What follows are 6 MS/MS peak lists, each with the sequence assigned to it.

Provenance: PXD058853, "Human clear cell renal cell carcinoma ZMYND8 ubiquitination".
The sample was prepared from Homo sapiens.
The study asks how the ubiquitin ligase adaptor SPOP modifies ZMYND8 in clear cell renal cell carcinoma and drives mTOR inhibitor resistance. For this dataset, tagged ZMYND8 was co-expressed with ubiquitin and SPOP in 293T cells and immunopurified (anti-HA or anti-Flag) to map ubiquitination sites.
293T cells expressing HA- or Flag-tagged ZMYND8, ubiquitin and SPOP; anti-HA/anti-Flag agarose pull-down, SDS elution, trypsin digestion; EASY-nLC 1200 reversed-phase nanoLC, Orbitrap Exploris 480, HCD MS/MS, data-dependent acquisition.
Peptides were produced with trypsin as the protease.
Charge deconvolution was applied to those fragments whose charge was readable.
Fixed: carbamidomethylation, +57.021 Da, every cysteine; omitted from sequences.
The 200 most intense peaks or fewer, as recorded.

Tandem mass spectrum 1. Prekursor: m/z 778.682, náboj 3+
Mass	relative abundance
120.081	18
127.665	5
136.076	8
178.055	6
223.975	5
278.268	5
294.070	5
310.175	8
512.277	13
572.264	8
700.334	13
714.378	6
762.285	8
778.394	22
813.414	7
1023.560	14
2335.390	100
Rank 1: GRDDCGTFEDTGPLLQFDYK 90%
Chemical formula: C101H148N26O36S
What each peak is: 310.18 y2 +YK | 572.26 y4 +FD | 700.33 y5 +Q | 813.41 y6 +L | 1023.56 y8 +PL | 512.28 y8^2 | 762.29 b7 | 714.38 internal PLLQFD | 120.08 Imm-F | 136.08 Imm-Y

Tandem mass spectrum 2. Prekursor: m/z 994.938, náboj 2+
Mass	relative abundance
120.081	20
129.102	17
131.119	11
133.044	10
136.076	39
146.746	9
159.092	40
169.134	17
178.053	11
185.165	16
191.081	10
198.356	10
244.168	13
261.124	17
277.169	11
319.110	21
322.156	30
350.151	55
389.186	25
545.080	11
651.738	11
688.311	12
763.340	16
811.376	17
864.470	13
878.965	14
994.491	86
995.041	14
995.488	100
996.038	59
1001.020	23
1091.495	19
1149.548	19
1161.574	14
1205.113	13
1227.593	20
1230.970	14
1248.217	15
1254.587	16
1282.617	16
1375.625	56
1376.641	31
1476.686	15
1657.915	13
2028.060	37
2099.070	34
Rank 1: YWYTPESWICGGQWR 90%
Chemical formula: C94H121N23O24S
What each peak is: 763.34 y6 | 1149.55 y9 +SWI | 1375.63 y11 +PE | 688.31 y11^2 | 1476.69 y12 +T | 350.15 b2 +YW | 811.38 y13-H2O^2 | 322.16 a2 | 133.04 Imm-C(cam) | 136.08 Imm-Y | 159.09 Imm-W

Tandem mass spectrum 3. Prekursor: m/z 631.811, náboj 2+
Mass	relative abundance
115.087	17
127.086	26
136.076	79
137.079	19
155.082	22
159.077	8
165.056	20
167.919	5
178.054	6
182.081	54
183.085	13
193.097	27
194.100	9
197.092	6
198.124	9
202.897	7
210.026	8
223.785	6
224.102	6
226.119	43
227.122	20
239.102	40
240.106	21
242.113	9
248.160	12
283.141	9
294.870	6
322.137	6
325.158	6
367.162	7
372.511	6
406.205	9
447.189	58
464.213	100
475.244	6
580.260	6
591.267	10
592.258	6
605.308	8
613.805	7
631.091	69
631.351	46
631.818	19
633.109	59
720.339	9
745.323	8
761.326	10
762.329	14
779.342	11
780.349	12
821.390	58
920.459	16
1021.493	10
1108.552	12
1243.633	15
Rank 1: GPSTVTDLEDTK 99%
Chemical formula: C52H87N13O23
What each peak is: 248.16 y2 +TK | 605.31 y5 +LED | 720.34 y6 +D | 821.39 y7 +T | 920.46 y8 +V | 1021.49 y9 +T | 1108.55 y10 +S | 155.08 b2 +GP | 242.11 b3 +S | 224.10 b3-H2O | 127.09 a2

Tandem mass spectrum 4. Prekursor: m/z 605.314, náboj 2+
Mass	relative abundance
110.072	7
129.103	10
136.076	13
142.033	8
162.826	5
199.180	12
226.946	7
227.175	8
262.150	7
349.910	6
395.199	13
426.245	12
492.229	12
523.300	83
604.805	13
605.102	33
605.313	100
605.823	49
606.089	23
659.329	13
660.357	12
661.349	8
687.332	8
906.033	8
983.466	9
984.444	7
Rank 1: LLYCHPPPGR 90%
Chemical formula: C55H84N16O13S
What each peak is: 426.25 y4 | 523.30 y5 +P | 262.15 y5^2 | 660.36 y6 +H | 492.23 y8^2 +YC | 227.18 b2 +LL | 687.33 b5 +YCH | 199.18 a2 | 659.33 a5 | 605.31 p^2 | 110.07 Imm-H | 136.08 Imm-Y

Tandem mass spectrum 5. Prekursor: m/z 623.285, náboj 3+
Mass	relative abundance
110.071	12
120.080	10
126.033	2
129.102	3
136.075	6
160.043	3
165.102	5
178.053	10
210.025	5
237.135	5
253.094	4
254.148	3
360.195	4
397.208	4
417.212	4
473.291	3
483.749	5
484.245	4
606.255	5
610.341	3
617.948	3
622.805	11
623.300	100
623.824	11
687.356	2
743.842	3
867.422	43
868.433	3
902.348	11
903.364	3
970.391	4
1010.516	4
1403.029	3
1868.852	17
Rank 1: HDEIEYDVPCHLQGR 90%
Chemical formula: C79H118N24O27S
What each peak is: 360.20 y3 +QGR | 610.34 y5 +HL | 867.42 y7 +PC | 483.75 y8^2 +V | 253.09 b2 +HD | 902.35 b7 | 606.26 b5-H2O | 110.07 Imm-H | 136.08 Imm-Y

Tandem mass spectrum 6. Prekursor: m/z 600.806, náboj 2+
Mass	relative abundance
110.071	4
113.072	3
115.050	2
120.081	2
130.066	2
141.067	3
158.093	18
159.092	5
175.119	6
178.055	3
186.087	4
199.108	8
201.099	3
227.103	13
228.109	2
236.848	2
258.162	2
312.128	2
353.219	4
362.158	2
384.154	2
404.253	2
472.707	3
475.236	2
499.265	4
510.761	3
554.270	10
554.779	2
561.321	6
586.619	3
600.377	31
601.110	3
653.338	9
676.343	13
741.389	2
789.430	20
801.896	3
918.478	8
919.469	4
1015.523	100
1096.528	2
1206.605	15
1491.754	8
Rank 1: NAPELDCLIR 99%
Chemical formula: C50H85N15O17S
What each peak is: 175.12 y1 +R | 561.32 y4 +CLI | 676.34 y5 +D | 789.43 y6 +L | 918.48 y7 +E | 1015.52 y8 +P | 186.09 b2 +NA | 499.27 y8-H2O^2 | 158.09 a2 | 199.11 internal PE-CO | 227.10 internal PE | 228.11 internal PE iso1